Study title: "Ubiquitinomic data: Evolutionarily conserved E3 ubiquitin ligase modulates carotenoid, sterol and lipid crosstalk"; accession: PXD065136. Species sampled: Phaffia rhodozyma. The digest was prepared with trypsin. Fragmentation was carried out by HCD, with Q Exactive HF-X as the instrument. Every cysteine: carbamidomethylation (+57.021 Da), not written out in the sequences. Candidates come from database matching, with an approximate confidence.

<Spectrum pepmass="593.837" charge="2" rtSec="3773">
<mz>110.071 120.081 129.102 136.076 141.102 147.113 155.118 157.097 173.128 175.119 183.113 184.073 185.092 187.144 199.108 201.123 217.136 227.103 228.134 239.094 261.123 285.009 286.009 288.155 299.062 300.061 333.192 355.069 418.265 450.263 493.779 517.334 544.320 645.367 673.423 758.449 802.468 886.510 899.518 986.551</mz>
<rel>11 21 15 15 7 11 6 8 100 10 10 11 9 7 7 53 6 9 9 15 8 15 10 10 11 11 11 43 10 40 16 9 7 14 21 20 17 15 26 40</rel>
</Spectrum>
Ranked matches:
1) TVSPEGVVTGLK, confident, 99%
Elemental formula: C52H91N13O18 | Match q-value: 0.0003 | Source protein: glutamate--tRNA ligase (A0A0F7SPM3) | Protein positions: 572-583 | Species: Phaffia rhodozyma | Order not shown by the fragments: T1-V2, G6-V7, T9-L11
Fragment ions: 173.128 = a2, 201.123 = b2, 986.551 = y10, 450.263 = y9^2+, 899.518 = y9, 673.423 = y7, 802.468 = y8, 493.779 = y10^2+, 129.102 = y1-H2O, 147.113 = y1, 288.155 = b3, 183.113 = b2-H2O, 418.265 = y4, 517.334 = y5, 227.103 = int(PE), 185.092 = int(SP), 157.097 = int(GV), 199.108 = int(PE-CO)